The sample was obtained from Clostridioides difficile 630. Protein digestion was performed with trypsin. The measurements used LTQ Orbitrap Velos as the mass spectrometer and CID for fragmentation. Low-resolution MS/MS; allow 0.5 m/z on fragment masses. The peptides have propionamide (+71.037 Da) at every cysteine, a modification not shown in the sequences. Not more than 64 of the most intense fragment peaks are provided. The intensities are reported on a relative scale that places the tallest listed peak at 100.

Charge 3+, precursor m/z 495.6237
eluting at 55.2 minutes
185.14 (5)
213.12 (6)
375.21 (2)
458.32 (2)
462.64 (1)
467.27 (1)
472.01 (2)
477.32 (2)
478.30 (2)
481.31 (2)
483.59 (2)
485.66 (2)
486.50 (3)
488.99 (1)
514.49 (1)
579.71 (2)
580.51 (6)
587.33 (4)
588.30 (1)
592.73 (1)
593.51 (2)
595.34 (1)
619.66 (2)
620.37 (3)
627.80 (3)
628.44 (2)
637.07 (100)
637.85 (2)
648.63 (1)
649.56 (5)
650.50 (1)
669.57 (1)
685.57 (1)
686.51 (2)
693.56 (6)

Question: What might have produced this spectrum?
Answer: VIIDKDTLEPTLK (0.99)

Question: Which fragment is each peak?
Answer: y4 = 458.32, y5 = 587.33, y10^2 = 580.51, y11^2 = 637.07, y12^2 = 693.56, b2 = 213.12, a2 = 185.14, y5 isotope = 588.30

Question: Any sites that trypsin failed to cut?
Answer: No cut occurred after K5, so the count is 1.